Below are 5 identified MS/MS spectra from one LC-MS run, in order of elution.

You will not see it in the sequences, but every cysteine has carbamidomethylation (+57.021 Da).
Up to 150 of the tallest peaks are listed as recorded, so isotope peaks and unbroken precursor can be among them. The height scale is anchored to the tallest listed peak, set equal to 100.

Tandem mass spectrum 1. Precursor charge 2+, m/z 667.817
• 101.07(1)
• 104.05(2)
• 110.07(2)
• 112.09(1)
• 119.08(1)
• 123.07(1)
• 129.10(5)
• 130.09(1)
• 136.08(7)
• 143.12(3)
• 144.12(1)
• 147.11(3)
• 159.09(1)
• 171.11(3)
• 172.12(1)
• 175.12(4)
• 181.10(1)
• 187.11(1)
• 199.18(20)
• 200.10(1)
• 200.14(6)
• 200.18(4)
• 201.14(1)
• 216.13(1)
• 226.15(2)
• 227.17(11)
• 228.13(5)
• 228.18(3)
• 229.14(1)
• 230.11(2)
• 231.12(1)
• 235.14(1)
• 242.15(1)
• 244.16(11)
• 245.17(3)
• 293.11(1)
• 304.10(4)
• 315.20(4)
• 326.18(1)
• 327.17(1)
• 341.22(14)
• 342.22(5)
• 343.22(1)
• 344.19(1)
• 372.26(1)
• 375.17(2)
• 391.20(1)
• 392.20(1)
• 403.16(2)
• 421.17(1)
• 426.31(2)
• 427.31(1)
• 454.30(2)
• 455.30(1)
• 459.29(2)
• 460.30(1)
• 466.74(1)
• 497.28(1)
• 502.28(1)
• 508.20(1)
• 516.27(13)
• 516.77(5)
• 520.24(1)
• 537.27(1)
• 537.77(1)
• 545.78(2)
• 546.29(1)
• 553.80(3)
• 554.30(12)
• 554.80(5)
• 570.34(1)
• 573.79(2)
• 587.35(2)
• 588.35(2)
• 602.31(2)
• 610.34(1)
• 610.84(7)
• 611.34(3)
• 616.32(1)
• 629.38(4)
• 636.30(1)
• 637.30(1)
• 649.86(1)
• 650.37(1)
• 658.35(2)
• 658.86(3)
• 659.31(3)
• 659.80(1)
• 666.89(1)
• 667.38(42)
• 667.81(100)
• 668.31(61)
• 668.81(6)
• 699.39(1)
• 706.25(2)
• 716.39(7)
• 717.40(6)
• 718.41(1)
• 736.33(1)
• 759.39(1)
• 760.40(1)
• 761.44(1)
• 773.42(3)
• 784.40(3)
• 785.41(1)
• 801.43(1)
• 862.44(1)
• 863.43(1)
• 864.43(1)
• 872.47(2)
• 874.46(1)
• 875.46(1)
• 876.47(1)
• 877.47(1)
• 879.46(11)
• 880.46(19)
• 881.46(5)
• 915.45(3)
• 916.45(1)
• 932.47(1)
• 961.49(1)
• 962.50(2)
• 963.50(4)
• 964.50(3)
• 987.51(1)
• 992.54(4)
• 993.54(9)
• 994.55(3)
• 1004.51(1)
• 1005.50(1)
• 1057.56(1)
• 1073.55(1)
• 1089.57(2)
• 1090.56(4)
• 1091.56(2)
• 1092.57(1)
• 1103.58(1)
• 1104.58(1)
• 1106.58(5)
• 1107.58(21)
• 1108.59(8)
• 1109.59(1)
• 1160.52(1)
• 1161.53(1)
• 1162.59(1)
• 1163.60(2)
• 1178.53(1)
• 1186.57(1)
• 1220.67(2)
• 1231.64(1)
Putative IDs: {"MGDVMGDLQGRR": "90%"}
PTMs: none
Residues whose order the peaks leave open: M1-G2, G6-D7, L8-R11
What each peak is: imm Q (101.07); imm M (104.05); imm R-NH3 (112.09); y_1 (175.12); b_3 (304.10); a_4 (375.17); b_4 (403.16); y_8++ (466.74); y_9++ (516.27); y_9++ isotope (516.77); y_10++ (573.79); y_5 (629.38); p-NH3++ (659.31); p++ (667.81); p++ isotope (668.31); p++ 2nd isotope (668.81); b_7 (706.25); y_7-NH3 (784.40); y_7-NH3 isotope (785.41); y_7 (801.43); y_8-NH3 (915.45); y_8-NH3 isotope (916.45); y_8 (932.47); b_11 (1160.52); b_11 isotope (1161.53); y_11-NH3 (1186.57)
Further peaks fit a co-eluting peptide: LLNLYEQSKPK [z=2] - y_1 (147.11); b_2 (227.17); y_2 (244.16); b_3 (341.22); y_3 (372.26); b_4 (454.30); y_5 (587.35); y_6 (716.39); y_7 (879.46); b_8 (961.49); y_8 (992.54); y_9 (1106.58)

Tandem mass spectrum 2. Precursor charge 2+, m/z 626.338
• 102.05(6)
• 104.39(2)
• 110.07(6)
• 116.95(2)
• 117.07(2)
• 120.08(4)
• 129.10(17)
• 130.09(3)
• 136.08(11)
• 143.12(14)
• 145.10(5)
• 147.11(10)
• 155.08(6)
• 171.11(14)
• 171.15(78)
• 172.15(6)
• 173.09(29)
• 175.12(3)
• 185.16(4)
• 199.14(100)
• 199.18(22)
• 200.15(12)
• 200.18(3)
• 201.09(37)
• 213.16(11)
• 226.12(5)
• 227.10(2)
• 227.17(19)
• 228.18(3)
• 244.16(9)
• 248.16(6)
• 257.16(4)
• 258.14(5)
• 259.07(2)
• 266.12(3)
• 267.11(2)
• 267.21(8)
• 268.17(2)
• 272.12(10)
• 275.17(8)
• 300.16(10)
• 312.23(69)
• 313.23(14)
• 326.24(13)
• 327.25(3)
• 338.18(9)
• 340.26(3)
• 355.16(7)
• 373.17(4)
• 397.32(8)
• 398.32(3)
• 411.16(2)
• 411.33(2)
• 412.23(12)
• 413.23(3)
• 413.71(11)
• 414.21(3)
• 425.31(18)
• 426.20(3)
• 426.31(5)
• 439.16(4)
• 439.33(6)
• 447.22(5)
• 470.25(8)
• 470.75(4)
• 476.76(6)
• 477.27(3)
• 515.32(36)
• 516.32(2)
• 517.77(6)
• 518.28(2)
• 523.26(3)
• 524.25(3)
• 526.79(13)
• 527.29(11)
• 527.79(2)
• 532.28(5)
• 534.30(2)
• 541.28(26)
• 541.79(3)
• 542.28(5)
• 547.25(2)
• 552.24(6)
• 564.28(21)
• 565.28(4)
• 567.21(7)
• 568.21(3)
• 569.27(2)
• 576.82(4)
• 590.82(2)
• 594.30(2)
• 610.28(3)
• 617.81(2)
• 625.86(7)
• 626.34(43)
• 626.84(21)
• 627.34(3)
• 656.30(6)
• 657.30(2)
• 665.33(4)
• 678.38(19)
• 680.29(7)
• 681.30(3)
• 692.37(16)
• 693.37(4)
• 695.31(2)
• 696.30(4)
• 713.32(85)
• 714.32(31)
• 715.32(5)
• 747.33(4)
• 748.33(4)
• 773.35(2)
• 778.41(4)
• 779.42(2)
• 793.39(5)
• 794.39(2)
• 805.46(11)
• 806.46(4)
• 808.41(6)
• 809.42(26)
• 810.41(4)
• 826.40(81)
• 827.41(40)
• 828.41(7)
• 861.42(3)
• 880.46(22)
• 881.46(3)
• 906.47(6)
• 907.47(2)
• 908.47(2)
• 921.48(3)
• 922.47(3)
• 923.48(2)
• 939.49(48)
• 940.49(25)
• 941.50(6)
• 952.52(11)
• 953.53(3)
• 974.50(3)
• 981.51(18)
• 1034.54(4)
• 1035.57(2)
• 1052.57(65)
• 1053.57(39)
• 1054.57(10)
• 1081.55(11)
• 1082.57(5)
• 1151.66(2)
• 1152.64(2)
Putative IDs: {"AVEFLKPEYR": "90%"}
PTMs: none
Residues whose order the peaks leave open: P7-E8
What each peak is: imm E (102.05); imm F (120.08); imm Y (136.08); a_2 (143.12); b_2 (171.11); y_1 (175.12); b_3 (300.16); y_2 (338.18); b_4 (447.22); y_7++ (476.76); y_7++ isotope (477.27); y_8-H2O++ (532.28); y_4-NH3 (547.25); y_4 (564.28); y_4 isotope (565.28); y_9++ (590.82); p++ (626.34); p++ isotope (626.84); p++ 2nd isotope (627.34); y_5 (692.37); y_5 isotope (693.37); y_6 (805.46); y_6 isotope (806.46); y_7 (952.52); y_7 isotope (953.53); y_8 (1081.55)
Further peaks fit a co-eluting peptide: VVLLLGDEHQK [z=2] - y_1 (147.11); b_2 (199.14); y_2 (275.17); b_3 (312.23); y_3 (412.23); b_4 (425.31); y_6 (713.32); y_7 (826.40); y_8 (939.49); y_9 (1052.57)

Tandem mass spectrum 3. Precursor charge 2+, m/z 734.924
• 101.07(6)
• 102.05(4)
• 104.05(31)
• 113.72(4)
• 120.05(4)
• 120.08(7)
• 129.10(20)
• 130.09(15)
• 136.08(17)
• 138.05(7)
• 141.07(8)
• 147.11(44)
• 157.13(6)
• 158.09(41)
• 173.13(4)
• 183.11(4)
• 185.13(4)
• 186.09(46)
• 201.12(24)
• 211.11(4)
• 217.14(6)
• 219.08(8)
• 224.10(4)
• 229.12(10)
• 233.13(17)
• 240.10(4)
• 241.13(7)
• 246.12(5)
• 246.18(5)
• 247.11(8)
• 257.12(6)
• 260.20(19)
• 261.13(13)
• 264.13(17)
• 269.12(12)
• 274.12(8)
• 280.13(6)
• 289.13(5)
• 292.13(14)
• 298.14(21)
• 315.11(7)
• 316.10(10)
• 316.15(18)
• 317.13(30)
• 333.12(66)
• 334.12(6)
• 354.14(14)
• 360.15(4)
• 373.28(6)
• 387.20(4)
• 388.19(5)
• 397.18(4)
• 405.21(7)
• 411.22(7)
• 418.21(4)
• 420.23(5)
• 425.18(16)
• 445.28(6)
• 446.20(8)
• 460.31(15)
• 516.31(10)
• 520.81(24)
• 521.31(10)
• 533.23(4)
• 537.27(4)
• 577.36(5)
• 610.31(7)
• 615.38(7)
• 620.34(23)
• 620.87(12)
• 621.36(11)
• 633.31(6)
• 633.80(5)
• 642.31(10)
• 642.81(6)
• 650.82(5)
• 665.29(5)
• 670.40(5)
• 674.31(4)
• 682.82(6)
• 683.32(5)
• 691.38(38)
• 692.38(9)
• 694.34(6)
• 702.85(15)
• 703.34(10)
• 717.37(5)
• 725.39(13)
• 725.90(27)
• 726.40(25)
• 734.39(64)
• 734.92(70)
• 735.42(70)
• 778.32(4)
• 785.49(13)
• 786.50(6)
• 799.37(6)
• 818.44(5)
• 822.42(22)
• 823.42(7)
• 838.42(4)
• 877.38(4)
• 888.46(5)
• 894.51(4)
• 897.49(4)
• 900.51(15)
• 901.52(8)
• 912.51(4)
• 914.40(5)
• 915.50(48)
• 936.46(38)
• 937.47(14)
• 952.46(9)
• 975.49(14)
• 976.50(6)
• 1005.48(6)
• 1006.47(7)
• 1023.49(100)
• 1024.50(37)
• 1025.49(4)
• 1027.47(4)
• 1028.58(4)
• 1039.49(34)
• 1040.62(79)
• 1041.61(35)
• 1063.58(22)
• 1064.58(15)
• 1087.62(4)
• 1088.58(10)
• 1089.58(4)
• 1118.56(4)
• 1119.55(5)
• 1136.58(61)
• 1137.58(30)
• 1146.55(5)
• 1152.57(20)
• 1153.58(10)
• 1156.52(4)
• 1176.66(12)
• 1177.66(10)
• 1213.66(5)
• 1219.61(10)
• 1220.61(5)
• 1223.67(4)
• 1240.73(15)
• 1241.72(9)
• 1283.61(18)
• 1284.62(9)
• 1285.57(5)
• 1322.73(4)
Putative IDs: {"EVSLPEELRGIVK": "99%"}
PTMs: none
Protein match: Aspartate carbamoyltransferase regulatory chain (pyrI, A0A139LID5)
Location: 97-109
Species: Bacteroides intestinalis
Residues whose order the peaks leave open: P5-I11
What each peak is: a_1 (102.05); y_1-H2O (129.10); y_1-NH3 (130.09); y_1 (147.11); a_2 (201.12); b_2-H2O (211.11); b_2 (229.12); y_2 (246.18); b_3-H2O (298.14); b_3 (316.15); b_4-H2O (411.22); y_9++ (520.81); y_9++ isotope (521.31); y_11++ (620.87); y_11++ isotope (621.36); y_12++ (670.40); p++ (734.92); p++ isotope (735.42); y_9 (1040.62); y_9 isotope (1041.61); b_11 (1223.67); y_11 (1240.73); y_11 isotope (1241.72); b_12 (1322.73)
Further peaks fit a co-eluting peptide: NAM(+15.99)LSNMACSLIK [z=2] - b_2 (186.09); y_2 (260.20); b_3 (333.12); y_3 (373.28); b_4 (446.20); y_4 (460.31); y_5 (620.34); y_6 (691.38); b_7 (778.32); y_7 (822.42); y_8 (936.46); y_9 (1023.49); y_10 (1136.58); y_11 (1283.61)

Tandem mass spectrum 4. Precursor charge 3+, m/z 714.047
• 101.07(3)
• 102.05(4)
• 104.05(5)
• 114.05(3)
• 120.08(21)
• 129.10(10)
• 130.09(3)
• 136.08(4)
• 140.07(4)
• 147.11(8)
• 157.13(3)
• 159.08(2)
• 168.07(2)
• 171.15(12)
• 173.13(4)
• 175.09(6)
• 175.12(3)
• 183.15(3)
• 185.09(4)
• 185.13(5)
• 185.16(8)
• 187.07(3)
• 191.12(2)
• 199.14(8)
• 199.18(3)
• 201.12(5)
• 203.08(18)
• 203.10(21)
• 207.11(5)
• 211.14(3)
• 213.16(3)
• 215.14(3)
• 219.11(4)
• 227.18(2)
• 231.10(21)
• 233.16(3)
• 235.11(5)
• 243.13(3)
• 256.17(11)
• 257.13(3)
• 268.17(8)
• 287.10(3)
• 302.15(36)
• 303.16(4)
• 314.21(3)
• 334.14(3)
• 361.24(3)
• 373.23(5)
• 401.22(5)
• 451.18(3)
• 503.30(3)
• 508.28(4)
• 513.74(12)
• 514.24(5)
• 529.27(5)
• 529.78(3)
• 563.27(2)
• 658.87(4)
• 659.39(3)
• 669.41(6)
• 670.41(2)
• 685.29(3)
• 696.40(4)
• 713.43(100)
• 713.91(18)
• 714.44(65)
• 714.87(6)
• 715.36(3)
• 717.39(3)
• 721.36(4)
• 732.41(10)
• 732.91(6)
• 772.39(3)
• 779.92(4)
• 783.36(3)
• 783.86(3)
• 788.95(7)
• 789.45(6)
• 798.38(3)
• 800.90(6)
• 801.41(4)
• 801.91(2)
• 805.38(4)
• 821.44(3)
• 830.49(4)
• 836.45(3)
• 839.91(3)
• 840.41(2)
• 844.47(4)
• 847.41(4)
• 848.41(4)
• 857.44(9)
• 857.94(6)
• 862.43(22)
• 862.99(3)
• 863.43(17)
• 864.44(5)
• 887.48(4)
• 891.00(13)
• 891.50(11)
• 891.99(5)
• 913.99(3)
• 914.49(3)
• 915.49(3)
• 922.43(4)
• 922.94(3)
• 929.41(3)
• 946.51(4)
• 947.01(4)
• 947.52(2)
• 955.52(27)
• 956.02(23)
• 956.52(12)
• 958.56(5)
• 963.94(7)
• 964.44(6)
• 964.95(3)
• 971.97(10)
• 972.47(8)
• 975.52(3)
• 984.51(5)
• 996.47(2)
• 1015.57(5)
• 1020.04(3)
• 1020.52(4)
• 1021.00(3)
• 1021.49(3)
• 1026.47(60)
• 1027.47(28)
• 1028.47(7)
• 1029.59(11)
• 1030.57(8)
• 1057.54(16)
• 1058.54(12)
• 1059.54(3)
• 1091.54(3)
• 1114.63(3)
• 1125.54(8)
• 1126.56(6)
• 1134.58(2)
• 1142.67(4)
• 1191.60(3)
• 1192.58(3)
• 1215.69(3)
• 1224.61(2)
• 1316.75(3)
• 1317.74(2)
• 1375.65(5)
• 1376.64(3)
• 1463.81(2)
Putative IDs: {"TEEGFIFTTVKENPITSVK": "99%"}
PTMs: none
Residues whose order the peaks leave open: G4-F5, E12-V18
What each peak is: imm E (102.05); imm F (120.08); y_1-H2O (129.10); y_1-NH3 (130.09); y_1 (147.11); a_2 (203.10); b_2 (231.10); int(EGF) (334.14); y_12++ (658.87); y_13++ (732.41); y_13++ isotope (732.91); y_14++ (788.95); y_14++ isotope (789.45); y_8 (887.48); y_16++ (891.00); y_16++ isotope (891.50); y_16++ 2nd isotope (891.99); y_17-H2O++ (946.51); y_17-H2O++ isotope (947.01); y_17-H2O++ 2nd isotope (947.52); y_17++ (955.52); y_17++ isotope (956.02); y_17++ 2nd isotope (956.52); y_9 (1015.57); y_18++ (1020.04); b_9 (1026.47); b_9 isotope (1027.47); b_9 2nd isotope (1028.47); b_10 (1125.54); y_11 (1215.69); y_12 (1316.75); y_13 (1463.81)
Further peaks fit a co-eluting peptide: ATLLAQDQLITLK [z=2] - y_3 (361.24); y_8 (958.56); y_9 (1029.59); y_10 (1142.67)

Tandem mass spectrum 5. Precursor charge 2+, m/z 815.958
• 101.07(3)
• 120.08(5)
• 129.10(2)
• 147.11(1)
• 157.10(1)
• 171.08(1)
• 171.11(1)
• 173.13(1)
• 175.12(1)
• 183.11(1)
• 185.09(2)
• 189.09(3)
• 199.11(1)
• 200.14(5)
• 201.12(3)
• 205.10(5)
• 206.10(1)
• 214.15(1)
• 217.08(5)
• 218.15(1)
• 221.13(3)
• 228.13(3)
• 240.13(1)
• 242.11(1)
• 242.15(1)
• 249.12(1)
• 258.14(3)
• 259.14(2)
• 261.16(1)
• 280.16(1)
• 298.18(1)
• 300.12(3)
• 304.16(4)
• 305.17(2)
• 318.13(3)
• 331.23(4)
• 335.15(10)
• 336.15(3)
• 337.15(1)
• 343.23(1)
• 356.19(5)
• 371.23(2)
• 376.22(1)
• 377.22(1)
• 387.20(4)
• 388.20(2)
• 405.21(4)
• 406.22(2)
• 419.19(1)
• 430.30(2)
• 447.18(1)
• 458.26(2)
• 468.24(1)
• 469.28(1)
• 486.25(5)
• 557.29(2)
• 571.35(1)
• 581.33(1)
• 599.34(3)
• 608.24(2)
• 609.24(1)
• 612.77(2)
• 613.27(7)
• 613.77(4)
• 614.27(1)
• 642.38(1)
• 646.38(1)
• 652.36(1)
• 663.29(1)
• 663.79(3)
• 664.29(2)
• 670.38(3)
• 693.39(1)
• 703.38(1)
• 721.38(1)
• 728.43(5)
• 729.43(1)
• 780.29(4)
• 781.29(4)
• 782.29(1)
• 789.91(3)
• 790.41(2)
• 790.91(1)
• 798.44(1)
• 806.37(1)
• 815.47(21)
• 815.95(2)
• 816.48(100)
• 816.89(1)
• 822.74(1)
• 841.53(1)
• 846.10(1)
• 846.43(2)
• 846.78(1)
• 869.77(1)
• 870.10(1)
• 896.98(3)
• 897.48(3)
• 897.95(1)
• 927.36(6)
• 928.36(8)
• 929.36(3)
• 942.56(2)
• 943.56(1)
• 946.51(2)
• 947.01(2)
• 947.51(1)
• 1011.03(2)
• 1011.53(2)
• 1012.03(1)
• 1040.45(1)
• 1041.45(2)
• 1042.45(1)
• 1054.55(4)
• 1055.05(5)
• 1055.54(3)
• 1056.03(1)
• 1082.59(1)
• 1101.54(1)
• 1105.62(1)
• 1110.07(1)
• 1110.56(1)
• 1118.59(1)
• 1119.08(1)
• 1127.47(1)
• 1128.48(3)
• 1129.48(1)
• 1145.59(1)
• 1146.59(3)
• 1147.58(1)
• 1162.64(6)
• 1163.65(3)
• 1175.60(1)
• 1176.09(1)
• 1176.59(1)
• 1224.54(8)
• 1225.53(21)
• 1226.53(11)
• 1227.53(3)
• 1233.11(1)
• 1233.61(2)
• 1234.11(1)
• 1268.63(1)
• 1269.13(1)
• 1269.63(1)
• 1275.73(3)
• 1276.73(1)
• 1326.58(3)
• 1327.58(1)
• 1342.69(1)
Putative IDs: {"NIQIGYTLPAALTQK": "90%", "NIQLGYTLPAALTQK": "10%"}
Mass alone cannot separate the I and L versions.
PTMs: none
Residues whose order the peaks leave open: N1-I2, T7-L8, P9-L12, T13-Q14
What each peak is, taking the likeliest candidate: imm Q (101.07); y_1-H2O (129.10); y_1 (147.11); a_2 (200.14); b_2 (228.13); y_2-NH3 (258.14); b_3 (356.19); y_3 (376.22); b_4 (469.28); y_13-H2O++ (693.39); y_7 (728.43); y_7 isotope (729.43); y_9 (942.56); y_9 isotope (943.56); b_10-NH3 (1054.55); y_10 (1105.62); y_11 (1162.64); y_11 isotope (1163.65); y_12 (1275.73); y_12 isotope (1276.73)
Further peaks fit a co-eluting peptide: FGVTPSIFGDASDCR [z=2] - y_1 (175.12); b_2 (205.10); b_3 (304.16); y_2 (335.15); b_4 (405.21); y_5 (608.24); y_7 (780.29); y_8 (927.36); y_9 (1040.45); y_11 (1224.54)

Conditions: Digestion was done with trypsin. Instrument: Orbitrap Exploris 480, HCD.